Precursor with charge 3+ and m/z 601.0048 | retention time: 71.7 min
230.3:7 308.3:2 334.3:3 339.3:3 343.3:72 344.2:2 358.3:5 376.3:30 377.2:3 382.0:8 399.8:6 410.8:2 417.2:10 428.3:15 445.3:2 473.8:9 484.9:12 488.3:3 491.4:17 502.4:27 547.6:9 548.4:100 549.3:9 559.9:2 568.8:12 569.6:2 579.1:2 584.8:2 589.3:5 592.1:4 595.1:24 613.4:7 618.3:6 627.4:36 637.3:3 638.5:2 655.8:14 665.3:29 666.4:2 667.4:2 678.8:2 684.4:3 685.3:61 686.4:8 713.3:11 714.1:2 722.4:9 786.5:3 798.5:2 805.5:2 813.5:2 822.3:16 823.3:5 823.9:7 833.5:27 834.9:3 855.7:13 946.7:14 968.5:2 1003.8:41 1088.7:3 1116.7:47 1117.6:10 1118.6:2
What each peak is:
376.3: y(1) +K[TMT6plex]
491.4: y(2) +D
548.4: y(3) +G
685.3: y(4) +H
343.3: y(4)++
798.5: y(5) +I
399.8: y(5)++
968.5: y(7) +LG
484.9: y(7)++
568.8: y(9)++ +PA
722.4: y(12)++ +SGY
445.3: b(2) +[TMT6plex]-QS
502.4: b(3) +G
665.3: b(4) +Y
833.5: b(6) +PA
946.7: b(7) +L
473.8: b(7)++
1116.7: b(9) +GI
627.4: b(10)++ +H
655.8: b(11)++ +G
417.2: b(6)++ or a(2)
428.3: y(6)++ or b(2)-NH3
713.3: b(12)++ or y(12)-H2O++
595.1: precursor-H2O+++
377.2: y(1) iso1
549.3: y(3) iso1
666.4: b(4) iso1
686.4: y(4) iso1
1117.6: b(9) iso1
Sequence: [TMT6plex]-QSGYPALGIHGDK[TMT6plex] 99%
Monoisotopic mass: 1799.9936 Da
Cleavages seen: 11 of 12
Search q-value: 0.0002
From protein: RNA helicase (PAPYR_3459, A0ABQ8UQV3)
Protein positions: 433-445
Order not fixed by the main ion series: P5-A6

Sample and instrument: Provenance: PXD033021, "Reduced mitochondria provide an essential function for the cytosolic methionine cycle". The sample is from Paratrimastix pyriformis. Experimental condition: material: cells; tmt channels: differential centrifugation subcellular fractions (LOPIT). Protease: trypsin. Instrument: Orbitrap Fusion, CID. Fragment tolerance: 0.5 m/z.